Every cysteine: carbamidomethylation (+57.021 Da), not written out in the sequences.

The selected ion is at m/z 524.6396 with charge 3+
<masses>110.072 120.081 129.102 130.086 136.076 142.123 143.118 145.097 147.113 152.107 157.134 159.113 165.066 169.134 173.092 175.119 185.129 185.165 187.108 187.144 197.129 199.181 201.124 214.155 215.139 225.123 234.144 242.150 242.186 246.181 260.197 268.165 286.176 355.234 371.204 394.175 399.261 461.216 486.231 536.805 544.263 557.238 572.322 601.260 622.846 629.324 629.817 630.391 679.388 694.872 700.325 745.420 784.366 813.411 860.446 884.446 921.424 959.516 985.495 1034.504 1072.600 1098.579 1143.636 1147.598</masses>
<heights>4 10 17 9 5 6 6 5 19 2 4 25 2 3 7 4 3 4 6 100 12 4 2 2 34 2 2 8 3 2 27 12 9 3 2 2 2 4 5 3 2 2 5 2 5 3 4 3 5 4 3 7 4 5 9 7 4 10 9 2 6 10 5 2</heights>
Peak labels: 147.113 [y(1)+ +K], 260.197 [y(2)+ +I], 630.391 [y(5)+ +RVD], 745.420 [y(6)+ +D], 860.446 [y(7)+ +D], 959.516 [y(8)+ +V], 1072.600 [y(9)+ +L], 536.805 [y(9)++], 1143.636 [y(10)+ +A], 572.322 [y(10)++], 622.846 [y(11)++ +T], 679.388 [y(12)++ +L], 215.139 [b(2)+ +TL], 129.102 [y(1)-H2O+], 130.086 [y(1)-NH3+], 242.186 [y(2)-H2O+], 197.129 [b(2)-H2O+], 187.144 [a(2)+], 145.097 [internal TA-CO], 157.134 [internal AL-CO], 173.092 [internal TA], 185.129 [internal AL], 268.165 [internal LTA-H2O], 286.176 [internal LTA], 371.204 [internal DRV], 399.261 [internal LLTA], 486.231 [internal VDDR]
Proposed sequence: TLLTALVDDRVDIK - almost certain, 99%
Calculated monoisotopic mass: 1570.8930 Da; Precursor mass error: +2.5 ppm; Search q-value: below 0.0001; Protein's organism: Aliivibrio salmonicida; Order taken from the database: T1-L2, R10-D12
Likely co-fragmented peptide: SVIQLLHNLYCSK [z=3] - 187.108 [b(2)+], 234.144 [y(2)+], 394.175 [y(3)+], 557.238 [y(4)+], 784.366 [y(6)+], 921.424 [y(7)+], 1034.504 [y(8)+], 1147.598 [y(9)+]

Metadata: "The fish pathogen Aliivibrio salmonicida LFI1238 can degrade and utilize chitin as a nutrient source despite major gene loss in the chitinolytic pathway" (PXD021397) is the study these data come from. The sample under study is from Aliivibrio salmonicida LFI1238. The sample: strain: LFI1238; medium: minimal medium with 1% beta-chitin as sole carbon source; time: mid-exponential phase. Enzyme used for proteolysis: trypsin. The fragmentation method was HCD, and the measurements were made on Q Exactive.